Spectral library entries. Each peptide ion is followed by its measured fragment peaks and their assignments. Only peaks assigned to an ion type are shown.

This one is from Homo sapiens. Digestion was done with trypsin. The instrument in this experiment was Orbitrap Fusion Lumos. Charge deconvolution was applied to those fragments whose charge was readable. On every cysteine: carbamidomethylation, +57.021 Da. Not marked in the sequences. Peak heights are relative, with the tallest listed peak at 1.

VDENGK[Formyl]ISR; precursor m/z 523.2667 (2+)
102.055 ... 0.03 (E immonium)
175.119 ... 0.14 (y1)
187.107 ... 0.31 (a2)
215.102 ... 0.44 (b2)
217.080 ... 0.06 (internal DE-CO)
245.077 ... 0.14 (internal DE)
262.151 ... 0.31 (y2)
344.146 ... 0.07 (b3)
351.697 ... 0.05 (y6++)
375.236 ... 0.25 (y3)
531.324 ... 0.08 (y4)
588.347 ... 0.43 (y5)
685.364 ... 0.10 (y6-NH3)
702.387 ... 0.86 (y6)
813.417 ... 0.09 (y7-H2O)
814.405 ... 0.12 (y7-NH3)
831.434 ... 0.95 (y7)
928.449 ... 0.08 (y8-H2O)
929.437 ... 0.17 (y8-NH3)
946.458 ... 1.00 (y8)
Estimated confidence: 90%